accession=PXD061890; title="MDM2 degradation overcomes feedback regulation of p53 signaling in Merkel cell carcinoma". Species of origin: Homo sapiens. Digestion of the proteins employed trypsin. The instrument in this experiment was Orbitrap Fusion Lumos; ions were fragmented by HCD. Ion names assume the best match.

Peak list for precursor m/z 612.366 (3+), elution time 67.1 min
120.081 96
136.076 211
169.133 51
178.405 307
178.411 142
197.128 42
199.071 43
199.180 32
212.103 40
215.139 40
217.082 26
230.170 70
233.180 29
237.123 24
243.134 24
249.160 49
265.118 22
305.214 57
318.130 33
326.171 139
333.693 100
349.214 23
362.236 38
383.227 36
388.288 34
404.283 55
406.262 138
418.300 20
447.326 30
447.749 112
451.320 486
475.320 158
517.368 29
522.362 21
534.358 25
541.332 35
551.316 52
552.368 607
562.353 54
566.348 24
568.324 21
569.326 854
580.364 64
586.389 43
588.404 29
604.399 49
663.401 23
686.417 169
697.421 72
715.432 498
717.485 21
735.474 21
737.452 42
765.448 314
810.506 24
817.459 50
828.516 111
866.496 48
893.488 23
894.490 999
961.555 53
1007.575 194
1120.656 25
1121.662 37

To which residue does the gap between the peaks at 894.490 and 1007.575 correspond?
The spacing comes out at 113.085. That corresponds to leucine or isoleucine (L/I), residue mass 113.084.

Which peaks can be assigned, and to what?
b5 (894.490); b2 (569.326); y2 (552.368); y3 (715.432); y1 (451.320); b4 (765.448); imm. Y (136.076); b6 (1007.575); int. PVE (326.171); b1 (406.262); y4 (828.516); y3-18 (697.421); cleaved tag (305.214); b2-18 (551.316); int. PV-28 (169.133); a5 (866.496); int. PV (197.128); a4 (737.452); int. EI-28 (215.139); a2 (541.332); b7 (1120.656); y2-18 (534.358); int. EI (243.134); int. YT-28 (237.123); y4-18 (810.506); y3-18^2 (349.214); int. YT (265.118)

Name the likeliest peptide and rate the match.
[TMTpro]-TYPVEILYTK[TMTpro]
Posterior probability: 99%

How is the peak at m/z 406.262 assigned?
The peak at m/z 406.262 belongs to b1, i.e. the first residue (T), charge 1+.